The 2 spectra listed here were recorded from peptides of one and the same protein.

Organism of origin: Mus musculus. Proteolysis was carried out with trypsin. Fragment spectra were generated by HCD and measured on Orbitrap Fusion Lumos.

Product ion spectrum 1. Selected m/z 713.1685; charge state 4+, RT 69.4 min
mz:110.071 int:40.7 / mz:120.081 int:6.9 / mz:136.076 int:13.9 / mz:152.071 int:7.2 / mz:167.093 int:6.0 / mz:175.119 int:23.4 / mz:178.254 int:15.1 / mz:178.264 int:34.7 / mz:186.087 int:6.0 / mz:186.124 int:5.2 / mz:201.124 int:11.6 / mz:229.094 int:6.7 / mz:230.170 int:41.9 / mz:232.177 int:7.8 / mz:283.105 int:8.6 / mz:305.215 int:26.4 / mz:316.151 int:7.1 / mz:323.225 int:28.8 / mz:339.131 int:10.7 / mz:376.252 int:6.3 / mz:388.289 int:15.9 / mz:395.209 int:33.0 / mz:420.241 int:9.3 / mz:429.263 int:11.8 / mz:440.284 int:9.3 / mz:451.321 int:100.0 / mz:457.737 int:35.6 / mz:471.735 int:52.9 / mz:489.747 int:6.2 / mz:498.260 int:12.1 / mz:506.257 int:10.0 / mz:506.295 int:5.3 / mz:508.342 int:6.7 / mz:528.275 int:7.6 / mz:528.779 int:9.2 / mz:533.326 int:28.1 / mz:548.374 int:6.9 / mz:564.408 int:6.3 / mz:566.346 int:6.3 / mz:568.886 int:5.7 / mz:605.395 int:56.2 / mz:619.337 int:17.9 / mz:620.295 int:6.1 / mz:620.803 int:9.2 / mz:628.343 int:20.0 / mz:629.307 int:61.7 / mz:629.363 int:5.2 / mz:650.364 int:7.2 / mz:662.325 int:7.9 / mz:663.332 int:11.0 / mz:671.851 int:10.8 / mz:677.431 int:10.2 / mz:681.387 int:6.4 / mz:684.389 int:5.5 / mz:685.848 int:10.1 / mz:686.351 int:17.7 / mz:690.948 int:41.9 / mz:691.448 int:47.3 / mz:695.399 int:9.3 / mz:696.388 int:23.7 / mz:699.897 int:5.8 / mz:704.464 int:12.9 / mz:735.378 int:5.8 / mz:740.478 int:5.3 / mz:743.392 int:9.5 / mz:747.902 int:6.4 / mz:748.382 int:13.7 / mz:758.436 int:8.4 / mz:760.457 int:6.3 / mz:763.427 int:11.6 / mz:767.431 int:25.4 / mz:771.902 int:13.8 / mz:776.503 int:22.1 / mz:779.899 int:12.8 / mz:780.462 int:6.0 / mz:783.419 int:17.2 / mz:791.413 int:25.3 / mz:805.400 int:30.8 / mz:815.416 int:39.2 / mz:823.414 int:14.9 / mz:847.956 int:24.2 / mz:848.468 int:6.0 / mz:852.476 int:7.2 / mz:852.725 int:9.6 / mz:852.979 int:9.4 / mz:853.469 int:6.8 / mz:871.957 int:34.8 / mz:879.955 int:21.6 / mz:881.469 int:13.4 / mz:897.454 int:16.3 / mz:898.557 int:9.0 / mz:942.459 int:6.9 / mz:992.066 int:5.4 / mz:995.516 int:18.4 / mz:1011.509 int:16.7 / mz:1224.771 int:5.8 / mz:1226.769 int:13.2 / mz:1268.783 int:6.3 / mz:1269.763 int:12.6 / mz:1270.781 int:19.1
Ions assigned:
| m/z | ion |
|---|---|
| 451.321 | y1 |
| 629.307 | b9²⁺ |
| 605.395 | y3 |
| 471.735 | b6²⁺ |
| 691.448 | y7²⁺+i |
| 690.948 | y7²⁺ |
| 110.071 | imm. H |
| 805.400 | b5 |
| 305.215 | tag ion |
| 776.503 | VPFK(+304.21) internal |
| 619.337 | b3 |
| 748.382 | b4 |
| 704.464 | y4 |
| 677.431 | PFK(+304.21) internal |
| 685.848 | b10²⁺ |
| 528.779 | b7²⁺+i |
| 528.275 | b7²⁺ |
| 316.151 | LSD internal |
| 942.459 | b6 |
| 120.081 | imm. F |
| 508.342 | y2 |
| 376.252 | b1 |
| 620.295 | b9-H2O²⁺ |
| 735.378 | b11²⁺ |
| 568.886 | y5²⁺ |
| 740.478 | y8²⁺ |
Candidate sequences:
1) (+304.21)-AQDEGHLSDIVPFK(+304.21)VPGK(+304.21): 0.99

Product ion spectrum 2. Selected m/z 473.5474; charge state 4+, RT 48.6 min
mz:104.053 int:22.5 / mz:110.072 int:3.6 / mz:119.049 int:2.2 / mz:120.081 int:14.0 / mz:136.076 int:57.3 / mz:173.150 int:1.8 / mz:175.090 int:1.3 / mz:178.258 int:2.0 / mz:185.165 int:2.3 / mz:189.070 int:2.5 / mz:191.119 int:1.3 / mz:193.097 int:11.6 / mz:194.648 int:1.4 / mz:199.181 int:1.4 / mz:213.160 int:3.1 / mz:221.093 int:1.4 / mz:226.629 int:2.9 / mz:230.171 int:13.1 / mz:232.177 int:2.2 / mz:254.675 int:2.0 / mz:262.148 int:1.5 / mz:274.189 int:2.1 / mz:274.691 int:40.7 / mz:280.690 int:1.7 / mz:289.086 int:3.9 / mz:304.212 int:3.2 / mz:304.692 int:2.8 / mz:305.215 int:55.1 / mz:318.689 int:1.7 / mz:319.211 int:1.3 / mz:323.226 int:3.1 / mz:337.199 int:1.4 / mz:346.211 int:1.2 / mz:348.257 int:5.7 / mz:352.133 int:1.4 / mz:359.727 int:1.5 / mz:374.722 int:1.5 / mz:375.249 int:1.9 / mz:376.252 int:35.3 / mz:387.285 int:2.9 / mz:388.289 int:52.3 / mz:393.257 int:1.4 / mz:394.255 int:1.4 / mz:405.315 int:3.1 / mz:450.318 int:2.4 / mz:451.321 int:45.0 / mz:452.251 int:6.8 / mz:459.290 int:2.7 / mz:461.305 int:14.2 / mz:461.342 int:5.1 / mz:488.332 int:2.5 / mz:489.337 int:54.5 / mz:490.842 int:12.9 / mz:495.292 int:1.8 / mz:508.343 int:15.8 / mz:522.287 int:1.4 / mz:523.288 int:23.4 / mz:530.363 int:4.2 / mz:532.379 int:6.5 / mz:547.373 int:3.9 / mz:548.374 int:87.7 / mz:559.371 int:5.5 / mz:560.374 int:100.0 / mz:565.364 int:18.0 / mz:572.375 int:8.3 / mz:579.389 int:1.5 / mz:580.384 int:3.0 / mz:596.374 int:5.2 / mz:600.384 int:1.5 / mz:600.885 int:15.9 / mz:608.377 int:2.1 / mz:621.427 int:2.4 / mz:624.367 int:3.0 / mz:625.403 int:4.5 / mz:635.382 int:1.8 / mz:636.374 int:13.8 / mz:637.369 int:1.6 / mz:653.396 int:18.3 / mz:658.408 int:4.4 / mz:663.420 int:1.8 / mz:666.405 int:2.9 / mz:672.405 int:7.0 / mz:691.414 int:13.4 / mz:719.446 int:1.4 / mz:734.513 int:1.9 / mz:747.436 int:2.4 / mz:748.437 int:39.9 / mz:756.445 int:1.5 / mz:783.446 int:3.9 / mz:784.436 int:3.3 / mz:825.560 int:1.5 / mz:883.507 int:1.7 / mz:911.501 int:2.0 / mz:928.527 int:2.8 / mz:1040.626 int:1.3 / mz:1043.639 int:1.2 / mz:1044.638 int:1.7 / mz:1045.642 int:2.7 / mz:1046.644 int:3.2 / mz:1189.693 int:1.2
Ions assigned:
| m/z | ion |
|---|---|
| 560.374 | b3 |
| 548.374 | y2 |
| 136.076 | imm. Y |
| 305.215 | tag ion |
| 489.337 | b2 |
| 451.321 | y1 |
| 274.691 | y2²⁺ |
| 748.437 | b5 |
| 376.252 | b1 |
| 104.053 | imm. M |
| 653.396 | GYK(+304.21) internal |
| 600.885 | y5²⁺ |
| 691.414 | b4 |
| 490.842 | y3²⁺ |
| 193.097 | GY-CO internal |
| 572.375 | y4²⁺ |
| 672.405 | b7²⁺ |
| 532.379 | a3 |
| 348.257 | a1 |
| 596.374 | YK(+304.21) internal |
| 461.342 | a2 |
| 530.363 | y2-H2O |
| 784.436 | MGYK(+304.21) internal |
| 666.405 | y6²⁺ |
| 189.070 | MG internal |
| 911.501 | b6 |
| 663.420 | a4 |
| 883.507 | a6 |
| 352.133 | MGY internal |
| 221.093 | GY internal |
Candidate sequences:
1) (+304.21)-ALAMGYK(+304.21)PK(+304.21): 0.99

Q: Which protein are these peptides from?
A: Trifunctional enzyme subunit beta, mitochondrial (Hadhb, Q99JY0).

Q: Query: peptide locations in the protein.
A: AQDEGHLSDIVPFKVPGK (256-273), ALAMGYKPK (327-335).

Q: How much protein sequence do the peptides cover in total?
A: 27 of 475 residues, which is 6%.